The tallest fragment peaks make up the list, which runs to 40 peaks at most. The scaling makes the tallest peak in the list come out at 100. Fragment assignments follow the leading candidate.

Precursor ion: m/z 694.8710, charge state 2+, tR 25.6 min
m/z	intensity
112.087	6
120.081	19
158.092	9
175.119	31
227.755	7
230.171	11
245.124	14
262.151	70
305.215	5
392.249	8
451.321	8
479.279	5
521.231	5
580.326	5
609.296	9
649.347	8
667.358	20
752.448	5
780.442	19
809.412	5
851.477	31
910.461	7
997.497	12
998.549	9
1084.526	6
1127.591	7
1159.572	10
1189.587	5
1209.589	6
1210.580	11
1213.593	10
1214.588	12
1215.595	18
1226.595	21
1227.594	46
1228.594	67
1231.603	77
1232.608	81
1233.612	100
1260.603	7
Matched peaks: 175.119 [y1]; 262.151 [y2]; 609.296 [y5]; 809.412 [y7]; 910.461 [y8]; 997.497 [y9]; 392.249 [b1]; 479.279 [b2]; 580.326 [b3]; 667.358 [b4]; 780.442 [b5]; 851.477 [b6]; 998.549 [b7]; 1127.591 [b8]; 158.092 [y1-NH3]; 245.124 [y2-NH3]; 521.231 [y4-NH3]; 649.347 [b4-H2O]; 752.448 [a5]; 112.087 [immonium R-NH3]; 120.081 [immonium F]; 305.215 [tag ion]
Plausible peptides:
  [TMTpro]-SSTSLAFESR, probability 0.99
Formula: C53[13C]7H98N14[15N]2O21
Monoisotopic mass: 1387.7268 Da
Error: +0.5 ppm
Intensity explained: 38%
Bond coverage: 9 of 9
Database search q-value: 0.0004
Protein: Cytospin-B (SPECC1, Q5M775)
Residues: 37-46
Protein's organism: Homo sapiens

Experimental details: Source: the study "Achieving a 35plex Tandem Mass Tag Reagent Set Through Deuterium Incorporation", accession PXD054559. The sample under study is from Homo sapiens. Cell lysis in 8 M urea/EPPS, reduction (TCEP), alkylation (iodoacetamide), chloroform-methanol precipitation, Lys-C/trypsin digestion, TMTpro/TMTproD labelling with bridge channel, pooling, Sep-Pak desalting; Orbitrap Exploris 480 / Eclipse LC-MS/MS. Experimental condition: material: cells. Protease: trypsin. The fragments were produced by HCD.